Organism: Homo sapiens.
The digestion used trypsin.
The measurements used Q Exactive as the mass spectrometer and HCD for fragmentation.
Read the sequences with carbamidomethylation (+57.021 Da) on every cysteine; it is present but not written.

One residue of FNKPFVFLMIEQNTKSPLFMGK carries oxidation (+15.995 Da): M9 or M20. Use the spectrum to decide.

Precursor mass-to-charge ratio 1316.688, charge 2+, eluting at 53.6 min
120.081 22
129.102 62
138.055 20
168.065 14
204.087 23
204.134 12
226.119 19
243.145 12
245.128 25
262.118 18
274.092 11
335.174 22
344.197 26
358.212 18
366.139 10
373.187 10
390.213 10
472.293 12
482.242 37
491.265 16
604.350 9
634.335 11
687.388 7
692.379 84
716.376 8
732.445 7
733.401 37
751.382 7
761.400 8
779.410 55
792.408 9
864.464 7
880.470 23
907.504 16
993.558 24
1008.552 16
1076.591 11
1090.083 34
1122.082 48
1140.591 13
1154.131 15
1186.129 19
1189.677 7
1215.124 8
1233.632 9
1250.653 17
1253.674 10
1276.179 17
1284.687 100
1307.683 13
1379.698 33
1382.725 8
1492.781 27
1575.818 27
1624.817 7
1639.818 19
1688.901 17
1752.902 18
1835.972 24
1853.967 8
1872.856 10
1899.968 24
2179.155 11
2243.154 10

Assigned site M9: FNKPFVFLM(ox)IEQNTKSPLFMGK. There is a fit between y4 at 482.242, y6 at 692.379 and y7 at 779.410 and M9, and none between y4 at 482.242, y6 at 692.379 and y7 at 779.410 and M20.

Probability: 0.99
What each peak is: Imm-F 120.081 | y1-H2O 129.102 | y2 204.134 | int. NK 243.145 | int. PF 245.128 | b2 262.118 | y3 335.174 | int. PFV 344.197 | int. PLF 358.212 | b3-NH3 373.187 | b3 390.213 | int. KPFV 472.293 | y4 482.242 | int. PFVF 491.265 | int. PFVFL 604.350 | b5 634.335 | y6 692.379 | b6-NH3 716.376 | b6 733.401 | int. PFVFLM(ox) 751.382 | y7-H2O 761.400 | y7 779.410 | b7 880.470 | y8 907.504 | b8 993.558 | y9 1008.552 | b9-CH4SO 1076.591 | y19-CH4SO++ 1090.083 | y19++ 1122.082 | b9 1140.591 | y20-CH4SO++ 1154.131 | y20++ 1186.129 | b10-CH4SO 1189.677 | b20++ 1215.124 | y11-NH3 1233.632 | y11 1250.653 | b10 1253.674 | parent-CH4SO++ 1284.687 | parent-H2O++ 1307.683 | y12 1379.698 | b11 1382.725 | y13 1492.781 | y14-CH4SO 1575.818 | b13 1624.817 | y14 1639.818 | y15-CH4SO 1688.901 | y15 1752.902 | y16-CH4SO 1835.972 | b15 1853.967 | y16 1899.968 | y19-CH4SO 2179.155 | y19 2243.154